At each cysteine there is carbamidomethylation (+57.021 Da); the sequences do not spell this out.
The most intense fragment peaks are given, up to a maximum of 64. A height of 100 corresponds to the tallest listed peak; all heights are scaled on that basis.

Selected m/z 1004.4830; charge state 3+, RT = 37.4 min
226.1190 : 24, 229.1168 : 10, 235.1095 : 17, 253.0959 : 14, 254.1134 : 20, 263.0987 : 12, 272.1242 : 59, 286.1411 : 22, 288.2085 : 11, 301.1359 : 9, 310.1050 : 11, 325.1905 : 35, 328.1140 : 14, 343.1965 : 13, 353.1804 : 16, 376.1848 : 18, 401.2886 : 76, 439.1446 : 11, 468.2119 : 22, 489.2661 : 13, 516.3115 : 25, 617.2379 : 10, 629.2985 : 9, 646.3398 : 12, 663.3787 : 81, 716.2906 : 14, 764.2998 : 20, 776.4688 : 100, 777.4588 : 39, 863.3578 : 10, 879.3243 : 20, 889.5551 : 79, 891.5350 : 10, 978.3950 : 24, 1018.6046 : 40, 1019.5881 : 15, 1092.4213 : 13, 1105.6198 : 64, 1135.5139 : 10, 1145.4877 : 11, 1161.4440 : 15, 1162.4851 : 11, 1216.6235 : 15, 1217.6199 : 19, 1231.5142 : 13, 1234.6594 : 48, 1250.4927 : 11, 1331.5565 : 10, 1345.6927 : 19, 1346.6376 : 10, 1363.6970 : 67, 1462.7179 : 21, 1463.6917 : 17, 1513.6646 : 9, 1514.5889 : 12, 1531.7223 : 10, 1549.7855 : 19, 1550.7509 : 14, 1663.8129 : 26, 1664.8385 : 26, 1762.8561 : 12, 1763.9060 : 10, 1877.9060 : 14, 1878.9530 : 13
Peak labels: 288.2085: y2 | 401.2886: y3 | 516.3115: y4 | 663.3787: y5 | 776.4688: y6 | 889.5551: y7 | 1018.6046: y8 | 1105.6198: y9 | 1234.6594: y10 | 1363.6970: y11 | 1549.7855: y13 | 272.1242: b3 | 1217.6199: y10-17 | 1345.6927: y11-18 | 254.1134: b3-18 | 353.1804: b4-18 | 468.2119: b5-18 | 1231.5142: b11-18 | 1331.5565: b12-17 | 229.1168: int. VE | 235.1095: int. FS | 286.1411: int. AVD | 376.1848: int. IFD | 489.2661: int. IIFD
Assignment: EAAVDFSNYHDVNSVEESEIIFDLLR [high]
Modifications: none | Formula: C133H199N33O47 | Matched intensity: 59% | Backbone bonds with an ion: 12 of 25 | Source protein: Rod cGMP-specific 3',5'-cyclic phosphodiesterase subunit alpha (Pde6a, P27664) | Residues: 41-66 | Taxon: Mus musculus

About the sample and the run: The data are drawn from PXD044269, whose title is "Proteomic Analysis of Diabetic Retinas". The sample was taken from Mus musculus. The sample: strain: C57BL/6J; material: retina; extract: global proteome (no glycan enrichment). The sample was digested using trypsin. Run on LTQ Orbitrap Velos, fragmented with HCD.